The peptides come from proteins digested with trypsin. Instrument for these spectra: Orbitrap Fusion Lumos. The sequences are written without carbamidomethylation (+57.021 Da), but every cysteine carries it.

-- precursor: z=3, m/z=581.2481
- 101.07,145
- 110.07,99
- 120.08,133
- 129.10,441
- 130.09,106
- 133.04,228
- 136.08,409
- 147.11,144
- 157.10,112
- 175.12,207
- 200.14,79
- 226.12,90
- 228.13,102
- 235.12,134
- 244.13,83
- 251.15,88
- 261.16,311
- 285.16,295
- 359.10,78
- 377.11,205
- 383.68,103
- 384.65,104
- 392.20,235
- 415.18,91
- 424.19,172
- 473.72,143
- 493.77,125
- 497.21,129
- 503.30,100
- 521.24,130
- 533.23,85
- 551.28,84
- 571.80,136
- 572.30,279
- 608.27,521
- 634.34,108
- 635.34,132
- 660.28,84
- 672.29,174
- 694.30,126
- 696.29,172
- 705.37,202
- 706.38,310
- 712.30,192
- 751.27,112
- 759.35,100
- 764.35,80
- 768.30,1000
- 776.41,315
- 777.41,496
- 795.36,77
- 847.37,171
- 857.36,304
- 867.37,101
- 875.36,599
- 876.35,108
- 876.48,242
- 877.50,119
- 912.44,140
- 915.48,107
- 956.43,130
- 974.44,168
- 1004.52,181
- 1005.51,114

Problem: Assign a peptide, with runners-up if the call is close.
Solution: GGTPHFDYVCSEMNK
Confidence: confident, 99%

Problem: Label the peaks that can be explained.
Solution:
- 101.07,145 ?
- 110.07,99 imm H
- 120.08,133 imm F
- 129.10,441 y1-H2O
- 130.09,106 y1-NH3
- 133.04,228 imm C(cam)
- 136.08,409 imm Y
- 147.11,144 y1
- 157.10,112 ?
- 175.12,207 ?
- 200.14,79 ?
- 226.12,90 ?
- 228.13,102 ?
- 235.12,134 int PH
- 244.13,83 y2-NH3
- 251.15,88 ?
- 261.16,311 y2
- 285.16,295 ?
- 359.10,78 int CSE-H2O
- 377.11,205 int CSE
- 383.68,103 ?
- 384.65,104 y6^2
- 392.20,235 y3
- 415.18,91 ?
- 424.19,172 ?
- 473.72,143 ?
- 493.77,125 ?
- 497.21,129 int PHFD
- 503.30,100 ?
- 521.24,130 y4
- 533.23,85 ?
- 551.28,84 ?
- 571.80,136 ?
- 572.30,279 ?
- 608.27,521 y5
- 634.34,108 ?
- 635.34,132 ?
- 660.28,84 int PHFDY
- 672.29,174 ?
- 694.30,126 b7-H2O
- 696.29,172 ?
- 705.37,202 ?
- 706.38,310 ?
- 712.30,192 b7
- 751.27,112 y6-NH3
- 759.35,100 ?
- 764.35,80 ?
- 768.30,1000 y6
- 776.41,315 ?
- 777.41,496 ?
- 795.36,77 ?
- 847.37,171 ?
- 857.36,304 b8-H2O
- 867.37,101 y7
- 875.36,599 ?
- 876.35,108 ?
- 876.48,242 ?
- 877.50,119 ?
- 912.44,140 ?
- 915.48,107 ?
- 956.43,130 b9-H2O
- 974.44,168 b9
- 1004.52,181 ?
- 1005.51,114 ?
Probable co-eluting peptide: GVQVAAMTNLR (2+), giving b2 157.10, y1 175.12, b3 285.16, y5 634.34, y6 705.37, y7 776.41